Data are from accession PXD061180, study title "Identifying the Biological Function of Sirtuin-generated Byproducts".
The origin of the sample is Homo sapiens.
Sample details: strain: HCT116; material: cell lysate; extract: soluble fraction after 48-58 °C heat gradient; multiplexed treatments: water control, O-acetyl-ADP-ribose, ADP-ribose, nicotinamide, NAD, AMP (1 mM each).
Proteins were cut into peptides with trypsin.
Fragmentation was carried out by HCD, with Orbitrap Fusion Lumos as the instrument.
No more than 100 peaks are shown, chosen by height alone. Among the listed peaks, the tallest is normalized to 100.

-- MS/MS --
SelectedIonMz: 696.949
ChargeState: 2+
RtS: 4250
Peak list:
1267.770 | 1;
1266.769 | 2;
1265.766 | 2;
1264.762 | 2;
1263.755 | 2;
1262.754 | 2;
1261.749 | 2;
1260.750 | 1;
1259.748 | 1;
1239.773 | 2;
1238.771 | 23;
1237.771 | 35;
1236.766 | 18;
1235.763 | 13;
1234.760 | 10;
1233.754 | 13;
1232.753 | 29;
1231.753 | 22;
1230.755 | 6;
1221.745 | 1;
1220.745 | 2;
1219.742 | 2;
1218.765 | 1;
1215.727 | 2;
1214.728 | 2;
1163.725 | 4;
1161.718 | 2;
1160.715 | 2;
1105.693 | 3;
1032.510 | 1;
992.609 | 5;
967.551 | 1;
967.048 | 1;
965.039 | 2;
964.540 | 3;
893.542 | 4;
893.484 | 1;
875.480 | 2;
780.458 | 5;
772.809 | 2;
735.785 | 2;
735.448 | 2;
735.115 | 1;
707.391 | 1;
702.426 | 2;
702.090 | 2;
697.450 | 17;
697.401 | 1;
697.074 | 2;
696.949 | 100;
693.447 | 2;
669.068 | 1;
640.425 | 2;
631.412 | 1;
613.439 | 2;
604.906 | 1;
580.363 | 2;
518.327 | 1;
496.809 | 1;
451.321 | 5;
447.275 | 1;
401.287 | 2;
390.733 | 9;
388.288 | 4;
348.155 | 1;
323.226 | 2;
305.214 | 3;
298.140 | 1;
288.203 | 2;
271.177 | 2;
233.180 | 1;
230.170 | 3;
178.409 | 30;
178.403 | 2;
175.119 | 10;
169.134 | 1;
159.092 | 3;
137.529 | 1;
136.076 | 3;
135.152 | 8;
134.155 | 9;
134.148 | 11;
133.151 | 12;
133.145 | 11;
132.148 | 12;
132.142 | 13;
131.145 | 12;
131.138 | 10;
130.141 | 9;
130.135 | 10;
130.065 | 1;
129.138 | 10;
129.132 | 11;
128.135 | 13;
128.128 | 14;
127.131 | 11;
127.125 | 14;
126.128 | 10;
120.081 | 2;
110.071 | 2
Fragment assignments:
- 126.128: reporter ion
- 127.125: reporter ion
- 127.131: reporter ion
- 128.128: reporter ion
- 128.135: reporter ion
- 129.132: reporter ion
- 129.138: reporter ion
- 130.135: reporter ion
- 130.141: reporter ion
- 131.138: reporter ion
- 131.145: reporter ion
- 132.142: reporter ion
- 132.148: reporter ion
- 133.145: reporter ion
- 133.151: reporter ion
- 134.148: reporter ion
- 134.155: reporter ion
- 135.152: reporter ion
- 136.076: Imm-Y
- 175.119: y1
- 271.177: y2-NH3
- 288.203: y2
- 305.214: intact tag
- 348.155: b3
- 390.733: b4++
- 401.287: y3
- 447.275: b5++
- 496.809: b6++
- 604.906: y7++
- 613.439: y5
- 640.425: y8++
- 696.949: p++
- 697.450: p++ M+1
- 780.458: b4
- 893.542: b5
- 992.609: b6
- 1105.693: b7
Best candidate: [Acetyl]-AAYK[TMTpro]LVLIR
Confidence in the match: 0.99
Modifications: acetylation on the N-terminus and a TMTpro tag on K4
Theoretical neutral mass: 1391.8825 Da
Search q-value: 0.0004
Precursor neutral mass: 1391.883 Da